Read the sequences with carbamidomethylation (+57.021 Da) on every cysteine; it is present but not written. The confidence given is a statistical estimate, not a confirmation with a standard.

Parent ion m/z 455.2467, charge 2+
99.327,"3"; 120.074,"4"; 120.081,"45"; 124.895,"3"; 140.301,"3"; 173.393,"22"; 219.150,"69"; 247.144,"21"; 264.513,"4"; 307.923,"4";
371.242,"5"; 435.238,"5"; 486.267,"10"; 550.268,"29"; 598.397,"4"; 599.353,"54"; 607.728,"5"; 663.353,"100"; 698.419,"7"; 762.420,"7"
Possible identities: {"FVIDM(ox)LR": "confident, 99%"}
Modifications: oxidation on M5 | Chemical formula: C41H68N10O11S | Monoisotopic mass: 908.4790 Da | Share of listed intensity explained: 87% | Bond coverage: 4 of 6 | From protein: Threonine--tRNA ligase (thrZ, A0A0D8FXE8) | Organism: Ferrimicrobium acidiphilum | Observed mass: 908.479 Da
Fragment ions: 663.353 [y5], 219.150 [a2], 599.353 [y5-CH4SO], 120.081 [Imm-F], 550.268 [y4], 247.144 [b2], 486.267 [y4-CH4SO], 762.420 [y6], 698.419 [y6-CH4SO], 435.238 [y3], 371.242 [y3-CH4SO]

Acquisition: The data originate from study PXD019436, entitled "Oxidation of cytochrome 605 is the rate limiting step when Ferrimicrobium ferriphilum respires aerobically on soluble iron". The material is from Ferrimicrobium acidiphilum DSM 19497. The study asks which respiratory proteins let the acidophilic actinobacterium Ferrimicrobium acidiphilum oxidise extracellular ferrous iron, combining in situ absorbance kinetics on intact cells with genomic and proteomic analysis. For the proteome, a single cell pellet was digested and fractionated offline into 12 fractions, each analysed by LC-MS/MS. Sample conditions: run type: fraction series; strain: DSM 19497; material: cells; fraction: basic reverse phase fraction 03. Proteins were proteolysed with trypsin. Setup: Orbitrap Fusion, HCD.